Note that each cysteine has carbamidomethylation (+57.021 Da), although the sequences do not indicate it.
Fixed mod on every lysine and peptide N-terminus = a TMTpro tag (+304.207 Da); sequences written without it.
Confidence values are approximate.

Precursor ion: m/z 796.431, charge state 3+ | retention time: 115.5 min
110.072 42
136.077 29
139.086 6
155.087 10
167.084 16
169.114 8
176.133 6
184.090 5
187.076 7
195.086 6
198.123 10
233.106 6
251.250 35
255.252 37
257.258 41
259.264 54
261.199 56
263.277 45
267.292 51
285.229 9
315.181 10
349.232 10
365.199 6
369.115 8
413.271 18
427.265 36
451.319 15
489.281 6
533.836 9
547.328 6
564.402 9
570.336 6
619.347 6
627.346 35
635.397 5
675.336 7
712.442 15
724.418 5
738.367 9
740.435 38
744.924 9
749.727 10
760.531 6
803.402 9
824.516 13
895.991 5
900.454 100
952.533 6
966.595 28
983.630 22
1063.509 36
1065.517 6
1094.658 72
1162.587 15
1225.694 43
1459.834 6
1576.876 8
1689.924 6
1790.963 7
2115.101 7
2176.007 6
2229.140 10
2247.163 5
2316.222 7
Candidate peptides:
- QHGIILQMVYPQADSNLR (very high, 99%)
Modifications: only the fixed ones
Elemental formula: C99[13C]7H172N28[15N]2O30S
Calculated monoisotopic mass: 2386.2752 Da
Explained intensity: 44%
Measured neutral mass: 2386.271 Da
Stretches of unproven order: Q1-H2, A13-D14, S15-R18
Explained peaks: 110.072 (imm(H)), 136.077 (imm(Y)), 195.086 (internal HG), 427.265 (b5++), 489.281 (y4), 570.336 (b2), 627.346 (b3), 675.336 (y6), 712.442 (a4), 740.435 (b4), 803.402 (y7), 900.454 (y8), 966.595 (b6), 1063.509 (y9), 1094.658 (b7), 1162.587 (y10), 1225.694 (b8)

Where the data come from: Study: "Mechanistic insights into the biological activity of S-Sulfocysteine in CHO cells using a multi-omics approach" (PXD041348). The biological material was derived from Cricetulus griseus. Experimental condition: run type: fraction series; strain: CHO-K1 GS; material: cells; extract: tryptic peptides, high pH reversed-phase fraction; fraction: fraction 4. Proteins were cut into peptides with trypsin. Instrument used: timsTOF Pro.